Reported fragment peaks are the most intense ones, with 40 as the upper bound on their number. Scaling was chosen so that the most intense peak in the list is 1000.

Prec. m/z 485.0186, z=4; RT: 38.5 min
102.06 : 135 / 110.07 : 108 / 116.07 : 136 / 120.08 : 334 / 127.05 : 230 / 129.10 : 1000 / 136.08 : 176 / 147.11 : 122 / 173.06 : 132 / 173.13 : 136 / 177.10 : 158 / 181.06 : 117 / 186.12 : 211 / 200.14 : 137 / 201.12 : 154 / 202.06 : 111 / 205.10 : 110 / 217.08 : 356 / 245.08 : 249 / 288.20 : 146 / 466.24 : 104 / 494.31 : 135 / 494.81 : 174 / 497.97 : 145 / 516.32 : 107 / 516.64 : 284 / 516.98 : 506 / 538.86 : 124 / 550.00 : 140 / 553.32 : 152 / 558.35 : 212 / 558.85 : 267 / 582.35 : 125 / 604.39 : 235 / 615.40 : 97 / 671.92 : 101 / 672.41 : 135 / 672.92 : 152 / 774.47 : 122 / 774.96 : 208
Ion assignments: -
Putative peptide: no peptide assigned

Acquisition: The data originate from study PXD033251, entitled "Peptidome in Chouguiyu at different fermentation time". Source species: Siniperca chuatsi. The sample: material: fermented fish (Chouguiyu); treatment: spontaneous fermentation; time: 8 days fermentation; extract: peptide extract (0.01 M HCl, ethanol deproteinised). These are peptides measured without any protease digest. Spectra were recorded on Q Exactive HF using HCD fragmentation.